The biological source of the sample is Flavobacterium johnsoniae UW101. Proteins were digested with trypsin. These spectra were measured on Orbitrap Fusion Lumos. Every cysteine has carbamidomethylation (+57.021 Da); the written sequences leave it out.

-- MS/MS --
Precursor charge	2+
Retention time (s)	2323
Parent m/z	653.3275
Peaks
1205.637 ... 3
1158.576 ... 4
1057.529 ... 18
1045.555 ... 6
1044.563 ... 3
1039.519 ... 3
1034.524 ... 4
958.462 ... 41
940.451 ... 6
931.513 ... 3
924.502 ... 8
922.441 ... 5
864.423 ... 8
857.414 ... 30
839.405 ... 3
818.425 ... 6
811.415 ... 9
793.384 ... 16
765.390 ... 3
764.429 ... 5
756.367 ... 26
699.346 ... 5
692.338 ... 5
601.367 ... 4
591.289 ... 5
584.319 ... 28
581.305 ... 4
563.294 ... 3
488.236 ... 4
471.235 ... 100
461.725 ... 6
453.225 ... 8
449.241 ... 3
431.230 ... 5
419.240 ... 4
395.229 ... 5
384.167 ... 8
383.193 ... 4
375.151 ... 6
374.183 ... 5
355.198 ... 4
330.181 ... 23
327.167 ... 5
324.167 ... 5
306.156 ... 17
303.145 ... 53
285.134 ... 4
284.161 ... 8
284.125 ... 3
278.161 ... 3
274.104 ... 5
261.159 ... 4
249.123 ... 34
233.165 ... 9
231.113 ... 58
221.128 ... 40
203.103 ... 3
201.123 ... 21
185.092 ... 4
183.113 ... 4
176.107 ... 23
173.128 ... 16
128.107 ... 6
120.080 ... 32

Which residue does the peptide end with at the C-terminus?
F, that is, phenylalanine.

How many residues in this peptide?
12 amino acid residues.

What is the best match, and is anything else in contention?
  FTVTTGDIPAHF, 99%

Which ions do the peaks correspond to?
471.235 is y(4); 231.113 is b(2)-H2O; 303.145 is y(2); 958.462 is y(9); 221.128 is a(2); 249.123 is b(2); 120.080 is F immonium; 857.414 is y(8); 584.319 is y(5); 756.367 is y(7); 330.181 is b(3)-H2O; 201.123 is internal-TV; 1057.529 is y(10); 306.156 is internal-PAH; 173.128 is internal-TV-CO; 453.225 is y(4)-H2O; 375.151 is internal-TTGD; 940.451 is y(9)-H2O; 374.183 is y(3); 274.104 is internal-TGD; 431.230 is b(4)-H2O; 699.346 is y(6); 183.113 is internal-TV-H2O; 285.134 is y(2)-H2O; 419.240 is internal-IPAH; 185.092 is internal-TT-H2O; 1158.576 is y(11); 383.193 is internal-GDIP; 839.405 is y(8)-H2O; 449.241 is b(4); 203.103 is internal-TT; 1039.519 is y(10)-H2O

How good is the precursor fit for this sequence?
We calculate m/z 653.3273, so the error is +0.3 ppm.

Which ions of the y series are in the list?
y2, y3, y4, y5, y6, y7, y8, y9, y10 and y11.

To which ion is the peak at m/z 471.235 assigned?
That's y(4) at m/z 471.235, in other words the last 4 residues (PAHF), charge 1+.

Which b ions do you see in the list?
b2 and b4.